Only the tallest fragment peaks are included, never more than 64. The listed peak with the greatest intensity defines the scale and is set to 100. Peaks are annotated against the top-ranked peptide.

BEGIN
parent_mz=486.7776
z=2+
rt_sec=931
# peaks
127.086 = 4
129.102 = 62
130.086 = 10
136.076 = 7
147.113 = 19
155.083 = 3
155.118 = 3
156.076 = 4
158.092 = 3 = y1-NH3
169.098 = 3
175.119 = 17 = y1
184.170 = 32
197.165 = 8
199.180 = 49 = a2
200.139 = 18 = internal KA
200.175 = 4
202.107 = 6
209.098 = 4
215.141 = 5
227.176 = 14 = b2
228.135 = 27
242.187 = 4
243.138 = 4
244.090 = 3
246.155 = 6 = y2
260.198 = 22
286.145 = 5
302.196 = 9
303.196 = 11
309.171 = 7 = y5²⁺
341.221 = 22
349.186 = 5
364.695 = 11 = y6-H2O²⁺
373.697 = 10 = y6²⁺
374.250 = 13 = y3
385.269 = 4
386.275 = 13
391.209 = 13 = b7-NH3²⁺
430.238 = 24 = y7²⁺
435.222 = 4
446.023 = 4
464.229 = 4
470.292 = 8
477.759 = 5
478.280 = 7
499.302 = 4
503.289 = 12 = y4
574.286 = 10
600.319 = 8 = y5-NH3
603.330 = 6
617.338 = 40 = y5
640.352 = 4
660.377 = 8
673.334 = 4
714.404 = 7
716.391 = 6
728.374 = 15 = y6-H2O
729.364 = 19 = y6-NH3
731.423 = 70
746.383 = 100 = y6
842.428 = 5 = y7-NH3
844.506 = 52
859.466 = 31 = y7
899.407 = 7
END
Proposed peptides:
  LLENEKAR (prob. 99%)
Intensity explained: 45%
Backbone bonds with an ion: 7 of 7
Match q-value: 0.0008
Source protein: 3-ketoacyl-CoA thiolase B, peroxisomal (Acaa1b, Q8VCH0)
Residues: 168-175
Species: Mus musculus
Neutral mass: 971.541 Da

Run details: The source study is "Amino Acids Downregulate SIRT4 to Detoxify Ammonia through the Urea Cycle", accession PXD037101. The sample was obtained from Mus musculus. Sample details: material: liver; extract: carbamyl-lysine peptide immunoenrichment. Digestion enzyme: trypsin. Setup: Orbitrap Fusion Lumos, HCD.